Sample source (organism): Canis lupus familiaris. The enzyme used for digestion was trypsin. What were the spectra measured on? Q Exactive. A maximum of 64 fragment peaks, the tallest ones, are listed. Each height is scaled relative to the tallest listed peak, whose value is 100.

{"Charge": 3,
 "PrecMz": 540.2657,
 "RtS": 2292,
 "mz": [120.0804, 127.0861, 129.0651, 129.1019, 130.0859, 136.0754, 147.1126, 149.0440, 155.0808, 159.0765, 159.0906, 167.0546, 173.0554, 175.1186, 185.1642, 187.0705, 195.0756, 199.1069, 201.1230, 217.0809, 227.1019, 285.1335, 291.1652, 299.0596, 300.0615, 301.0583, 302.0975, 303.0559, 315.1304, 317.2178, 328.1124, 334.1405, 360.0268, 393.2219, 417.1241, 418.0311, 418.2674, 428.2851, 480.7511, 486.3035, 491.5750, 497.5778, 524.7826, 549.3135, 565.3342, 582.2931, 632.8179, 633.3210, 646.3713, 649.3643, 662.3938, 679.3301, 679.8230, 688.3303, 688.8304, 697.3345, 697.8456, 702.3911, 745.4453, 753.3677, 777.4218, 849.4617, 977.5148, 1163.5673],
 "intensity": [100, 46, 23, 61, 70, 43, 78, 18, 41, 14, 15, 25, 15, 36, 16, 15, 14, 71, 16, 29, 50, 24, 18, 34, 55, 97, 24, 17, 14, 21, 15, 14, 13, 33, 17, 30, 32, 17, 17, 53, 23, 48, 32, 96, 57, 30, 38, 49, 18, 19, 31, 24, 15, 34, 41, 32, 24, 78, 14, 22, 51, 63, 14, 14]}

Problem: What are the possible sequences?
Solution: AGPETDAQFHFTGIK (confident)

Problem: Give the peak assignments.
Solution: 120.0804 (F immonium), 129.0651 (b2), 129.1019 (y1-H2O), 130.0859 (y1-NH3), 147.1126 (y1), 201.1230 (y4-NH3++), 315.1304 (int DAQ), 317.2178 (y3), 418.2674 (y4), 480.7511 (y8-NH3++), 497.5778 (y13+++), 524.7826 (y9++), 565.3342 (y5), 582.2931 (y10++), 632.8179 (y11++), 633.3210 (y11++ isotope), 688.3303 (y12-H2O++), 688.8304 (y12-NH3++), 697.3345 (y12++), 702.3911 (y6), 849.4617 (y7), 977.5148 (y8), 1163.5673 (y10)